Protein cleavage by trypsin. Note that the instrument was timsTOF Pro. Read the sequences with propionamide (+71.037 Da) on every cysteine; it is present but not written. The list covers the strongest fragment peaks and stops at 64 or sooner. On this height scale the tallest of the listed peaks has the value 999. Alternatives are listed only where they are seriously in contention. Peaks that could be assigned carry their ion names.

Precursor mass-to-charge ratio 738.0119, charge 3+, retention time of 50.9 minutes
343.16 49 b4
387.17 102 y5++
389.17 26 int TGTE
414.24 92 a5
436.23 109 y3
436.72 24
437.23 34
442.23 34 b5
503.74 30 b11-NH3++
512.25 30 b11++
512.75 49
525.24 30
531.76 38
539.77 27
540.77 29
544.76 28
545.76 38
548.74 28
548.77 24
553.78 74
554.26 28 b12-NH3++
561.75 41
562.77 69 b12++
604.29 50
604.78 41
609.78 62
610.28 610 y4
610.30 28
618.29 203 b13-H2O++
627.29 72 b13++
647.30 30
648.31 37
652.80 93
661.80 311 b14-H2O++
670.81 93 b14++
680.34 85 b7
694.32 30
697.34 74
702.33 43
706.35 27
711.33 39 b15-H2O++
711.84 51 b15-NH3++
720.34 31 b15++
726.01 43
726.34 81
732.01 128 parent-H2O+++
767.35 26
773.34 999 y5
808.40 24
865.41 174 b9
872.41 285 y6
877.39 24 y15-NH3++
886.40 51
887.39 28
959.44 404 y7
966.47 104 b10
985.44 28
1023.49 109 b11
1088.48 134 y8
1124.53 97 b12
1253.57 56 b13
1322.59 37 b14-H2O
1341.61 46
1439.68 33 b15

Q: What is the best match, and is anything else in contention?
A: GGLDVTHGQTGTESVYCNFR
Est. probability: 99%
Other contenders: none found

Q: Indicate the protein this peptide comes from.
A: Rap1 GTPase-activating protein 1 (RAP1GAP, P47736), residues 241 to 260.

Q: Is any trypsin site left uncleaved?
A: None present.

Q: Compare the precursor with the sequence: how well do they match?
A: m/z calculated: 738.0078. Resulting error: +5.6 ppm.

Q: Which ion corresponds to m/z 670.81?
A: You are looking at b14++ at m/z 670.81, which corresponds to the first 14 residues (GGLDVTHGQTGTES), charge 2+.